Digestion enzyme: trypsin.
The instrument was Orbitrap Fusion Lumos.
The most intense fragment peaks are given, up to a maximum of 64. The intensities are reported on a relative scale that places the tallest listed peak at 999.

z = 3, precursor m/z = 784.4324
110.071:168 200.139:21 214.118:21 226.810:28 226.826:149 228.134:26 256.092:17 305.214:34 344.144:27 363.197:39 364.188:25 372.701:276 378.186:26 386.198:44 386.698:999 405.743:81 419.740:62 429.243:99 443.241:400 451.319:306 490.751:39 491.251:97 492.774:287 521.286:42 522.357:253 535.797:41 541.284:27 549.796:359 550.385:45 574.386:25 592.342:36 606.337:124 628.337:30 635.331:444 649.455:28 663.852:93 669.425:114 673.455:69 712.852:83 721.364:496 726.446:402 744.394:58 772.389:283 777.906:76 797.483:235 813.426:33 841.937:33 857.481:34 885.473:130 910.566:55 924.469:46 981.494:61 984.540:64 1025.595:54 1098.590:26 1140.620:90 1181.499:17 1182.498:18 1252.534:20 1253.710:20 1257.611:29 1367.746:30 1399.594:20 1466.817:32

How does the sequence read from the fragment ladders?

From precursor m/z 784.4324 and charge 3+, the neutral mass comes to 2350.275 Da.

y series, reading in from the C-terminus, initial value water plus a proton (19.018):
y1 451.319: +432.301 = K(+304.21)
y2 522.357: +71.038 = A
y3 669.425: +147.068 = F
y4 726.446: +57.021 = G
y5 797.483: +71.037 = A
y6 910.566: +113.083 = L/I
y7 1025.595: +115.029 = D
y8 1140.620: +115.025 = D
y9 1253.710: +113.090 = L/I
y10 1367.746: +114.036 = N
y11 1466.817: +99.071 = V
The gap from the last y ion to the whole peptide (MH+) is 884.47, which corresponds to a stretch of undetermined residues

b ions read from the N-terminal end; the starting point is a proton (1.007):
b2 521.286: +520.279 = a gap, perhaps D + T, or E + S, after taking off the terminal +304.21
b3 635.331: +114.045 = N
b4 772.389: +137.058 = H
b5 885.473: +113.084 = L/I
b6 984.540: +99.067 = V
b7 1098.590: +114.050 = N

That gives (520.279 Da)NHLVNLDDLAGFAK(+304.21); these steps do not settle the rest. I and L are not distinguished.

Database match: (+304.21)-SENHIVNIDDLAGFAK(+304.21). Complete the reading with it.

(+304.21)-SE accounts for the 520.279 gap (calc. 520.282).
Its calculated mass is 2350.278 Da, and the precursor gives 2350.275.

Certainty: high, 99%
Peak assignments: {"Imm-H": 110.071, "int NI-CO": 200.139, "int VN": 214.118, "int NI": 228.134, "tag ion": 305.214, "int IDD": 344.144, "b4-NH3++": 378.186, "b4++": 386.698, "b5++": 443.241, "y1": 451.319, "b6++": 492.774, "b2": 521.286, "y2": 522.357, "b7-NH3++": 541.284, "b7++": 549.796, "b8++": 606.337, "b3": 635.331, "b9++": 663.852, "y3": 669.425, "b10-NH3++": 712.852, "b10++": 721.364, "y4": 726.446, "a4": 744.394, "b4": 772.389, "b11++": 777.906, "y5": 797.483, "b12++": 813.426, "b13++": 841.937, "a5": 857.481, "b5": 885.473, "y6": 910.566, "b6": 984.540, "y7": 1025.595, "b7": 1098.590, "y8": 1140.620, "y9": 1253.710, "y10": 1367.746, "y11": 1466.817}